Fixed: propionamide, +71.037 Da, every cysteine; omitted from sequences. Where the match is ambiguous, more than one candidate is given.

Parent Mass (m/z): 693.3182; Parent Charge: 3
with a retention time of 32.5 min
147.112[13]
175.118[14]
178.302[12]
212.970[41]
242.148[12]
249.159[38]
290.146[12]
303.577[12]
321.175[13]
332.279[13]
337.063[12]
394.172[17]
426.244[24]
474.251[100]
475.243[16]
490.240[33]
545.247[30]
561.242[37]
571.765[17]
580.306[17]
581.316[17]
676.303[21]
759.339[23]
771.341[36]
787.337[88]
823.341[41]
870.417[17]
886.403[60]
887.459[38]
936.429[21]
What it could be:
1. RAM[Oxidation]ADPEVQQIM[Oxidation]SDPAMR (confidence 90%)
Elemental formula: C83H140N26O30S3 | Calculated monoisotopic mass: 2076.9391 Da | Error: -3.0 ppm | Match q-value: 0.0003 | Neutral mass: 2076.933 Da | Order not shown by the fragments: R1-D5, P6-E7, S13-D14, P15-M17
Identified fragments:
- 175.118: y1
- 242.148: internal QI
- 394.172: b7^2
- 474.251: y4
- 561.242: b5
- 571.765: b10^2
- 676.303: y6
- 759.339: a7
- 787.337: b7
- 823.341: y7
- 886.403: b8
- 936.429: y8

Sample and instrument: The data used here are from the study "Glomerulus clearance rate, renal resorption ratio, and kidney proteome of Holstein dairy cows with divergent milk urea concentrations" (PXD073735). The sample comes from Bos taurus. The protease used was trypsin. The instrument was Q Exactive HF.